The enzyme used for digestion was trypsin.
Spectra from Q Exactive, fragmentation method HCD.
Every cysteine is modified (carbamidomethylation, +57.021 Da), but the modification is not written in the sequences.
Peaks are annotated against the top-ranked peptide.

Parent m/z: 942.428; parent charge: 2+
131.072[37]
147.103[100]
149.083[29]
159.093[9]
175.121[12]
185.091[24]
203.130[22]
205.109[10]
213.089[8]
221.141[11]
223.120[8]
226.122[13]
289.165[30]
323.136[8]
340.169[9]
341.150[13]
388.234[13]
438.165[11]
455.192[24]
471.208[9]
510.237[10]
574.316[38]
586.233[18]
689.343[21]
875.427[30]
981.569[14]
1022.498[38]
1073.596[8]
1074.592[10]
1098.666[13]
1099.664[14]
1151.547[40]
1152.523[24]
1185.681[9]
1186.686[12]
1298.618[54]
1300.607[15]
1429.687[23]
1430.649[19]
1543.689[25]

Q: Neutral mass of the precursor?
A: Evaluating 2 × (m/z − 1.00728) gives 1882.841 Da.

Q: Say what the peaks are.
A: 175.121 is y1 +R, 289.165 is y3 +GG, 388.234 is y4 +V, 574.316 is y5 +W, 689.343 is y6 +D, 875.427 is y7 +W, 1022.498 is y8 +F, 1151.547 is y9 +E, 1298.618 is y10 +F, 1543.689 is y12 +NM, 213.089 is b2 +DP, 341.150 is b3 +Q, 455.192 is b4 +N, 586.233 is b5 +M, 323.136 is b3-H2O, 438.165 is b4-NH3, 185.091 is a2, 226.122 is int PQ, 471.208 is int PQNM, 159.093 is Imm-W

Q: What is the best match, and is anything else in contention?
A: DPQNMFEFWDWVGGR
ID confidence: 99%
Next best: none in contention

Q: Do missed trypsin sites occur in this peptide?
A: Zero missed sites.

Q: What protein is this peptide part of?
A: Glucose-6-phosphate isomerase (GPI, P06744), residues 259 to 273.